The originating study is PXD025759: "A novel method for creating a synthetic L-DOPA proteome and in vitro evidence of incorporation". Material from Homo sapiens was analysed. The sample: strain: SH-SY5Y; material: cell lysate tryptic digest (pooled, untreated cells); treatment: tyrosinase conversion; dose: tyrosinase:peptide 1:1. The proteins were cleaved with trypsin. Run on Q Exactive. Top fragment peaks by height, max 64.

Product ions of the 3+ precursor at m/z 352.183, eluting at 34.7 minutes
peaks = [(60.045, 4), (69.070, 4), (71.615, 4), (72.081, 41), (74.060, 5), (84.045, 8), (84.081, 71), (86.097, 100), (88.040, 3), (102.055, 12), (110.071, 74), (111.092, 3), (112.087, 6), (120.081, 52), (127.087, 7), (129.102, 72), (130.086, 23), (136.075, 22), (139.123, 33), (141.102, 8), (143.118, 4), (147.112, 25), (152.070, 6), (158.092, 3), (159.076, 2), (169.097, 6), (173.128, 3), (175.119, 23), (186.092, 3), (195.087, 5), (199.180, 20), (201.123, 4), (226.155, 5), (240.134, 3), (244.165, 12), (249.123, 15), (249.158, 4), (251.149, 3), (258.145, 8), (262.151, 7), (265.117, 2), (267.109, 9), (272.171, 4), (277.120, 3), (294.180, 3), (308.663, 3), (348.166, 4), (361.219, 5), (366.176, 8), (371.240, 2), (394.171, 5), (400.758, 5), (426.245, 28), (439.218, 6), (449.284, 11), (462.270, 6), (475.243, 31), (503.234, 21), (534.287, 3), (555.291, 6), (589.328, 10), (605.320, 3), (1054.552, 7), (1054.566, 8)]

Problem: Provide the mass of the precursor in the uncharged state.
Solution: Subtract 1.00728 from the m/z and multiply the result by 3: 1053.527 Da.

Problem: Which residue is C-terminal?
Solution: Lysine, K.

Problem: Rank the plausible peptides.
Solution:
  HEVHIYEK 95%

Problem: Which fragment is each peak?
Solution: {"Imm-V": 72.08, "y1++": 74.06, "Imm-E-H2O": 84.05, "Imm-K-NH3": 84.08, "Imm-L/I": 86.10, "Imm-E": 102.06, "Imm-H": 110.07, "y1-H2O": 129.10, "y1-NH3": 130.09, "Imm-Y": 136.08, "y1": 147.11, "y2-H2O": 258.15, "b2": 267.11, "b5++": 308.66, "b3-H2O": 348.17, "b3": 366.18, "y3": 439.22, "a4": 475.24, "b4": 503.23, "y4-H2O": 534.29}

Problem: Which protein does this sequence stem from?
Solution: Actin-related protein 2/3 complex subunit 1B (ARPC1B, O15143), residues 30 to 37.

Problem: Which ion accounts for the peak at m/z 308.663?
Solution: m/z 308.663 corresponds to b5++, i.e. the first 5 residues (HEVHI), charge 2+.

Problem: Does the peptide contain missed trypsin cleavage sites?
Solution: None.

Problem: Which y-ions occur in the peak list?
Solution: y1 and y3.